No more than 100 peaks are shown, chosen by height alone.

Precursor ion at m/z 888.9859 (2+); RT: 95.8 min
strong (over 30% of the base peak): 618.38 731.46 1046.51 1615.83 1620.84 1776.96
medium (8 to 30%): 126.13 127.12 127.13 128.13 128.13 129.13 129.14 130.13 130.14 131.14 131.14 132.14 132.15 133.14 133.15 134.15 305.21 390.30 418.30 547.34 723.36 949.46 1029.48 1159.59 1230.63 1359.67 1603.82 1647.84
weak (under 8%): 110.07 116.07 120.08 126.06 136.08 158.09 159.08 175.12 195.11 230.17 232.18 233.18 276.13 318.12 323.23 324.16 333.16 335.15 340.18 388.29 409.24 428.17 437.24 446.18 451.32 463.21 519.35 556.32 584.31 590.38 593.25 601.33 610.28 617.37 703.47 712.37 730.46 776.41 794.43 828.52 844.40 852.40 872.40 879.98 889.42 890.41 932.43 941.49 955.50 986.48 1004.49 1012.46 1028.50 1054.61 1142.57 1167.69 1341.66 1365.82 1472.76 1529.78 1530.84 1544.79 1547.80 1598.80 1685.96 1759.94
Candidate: [TMTpro]-IEALPPELFQC[Carbamidomethyl]R - confident
Mods: a TMTpro tag on the N-terminus and carbamidomethylation on C11 | Theoretical neutral mass: 1775.9565 Da | Cleavages seen: 11 of 11 | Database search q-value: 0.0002
Peak identities: 175.12: y1, 335.15: y2, 463.21: y3, 610.28: y4, 723.36: y5, 852.40: y6, 949.46: y7, 1046.51: y8, 1159.59: y9, 1230.63: y10, 1359.67: y11, 418.30: b1, 547.34: b2, 618.38: b3, 731.46: b4, 828.52: b5, 1054.61: b7, 1167.69: b8, 158.09: y1-NH3, 318.12: y2-NH3, 446.18: y3-NH3, 593.25: y4-NH3, 932.43: y7-NH3, 1028.50: y8-H2O, 1029.48: y8-NH3, 1142.57: y9-NH3, 1341.66: y11-H2O, 390.30: a1, 519.35: a2, 590.38: a3, 703.47: a4, 879.98: p-H2O^2+, 1776.96: p, 195.11: PP internal, 276.13: FQ internal, 324.16: PPE internal, 340.18: PEL internal, 437.24: LPPE internal, 584.31: PPELF internal, 712.37: PPELFQ internal, 120.08: Imm-F, 305.21: cleaved tag, 126.13: reporter, 127.12: reporter, 127.13: reporter, 128.13: reporter, 128.13: reporter, 129.13: reporter, 129.14: reporter, 130.13: reporter, 130.14: reporter, 131.14: reporter, 131.14: reporter, 132.14: reporter, 132.15: reporter, 133.14: reporter, 133.15: reporter, 134.15: reporter

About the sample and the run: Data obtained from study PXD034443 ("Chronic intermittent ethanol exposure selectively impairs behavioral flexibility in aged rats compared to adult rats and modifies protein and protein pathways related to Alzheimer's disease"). Biological source: Rattus norvegicus. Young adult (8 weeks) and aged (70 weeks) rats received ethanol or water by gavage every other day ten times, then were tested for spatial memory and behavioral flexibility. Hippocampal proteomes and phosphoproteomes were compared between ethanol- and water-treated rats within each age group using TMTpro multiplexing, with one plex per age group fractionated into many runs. Enzyme: trypsin. The peptides were measured on Q Exactive HF.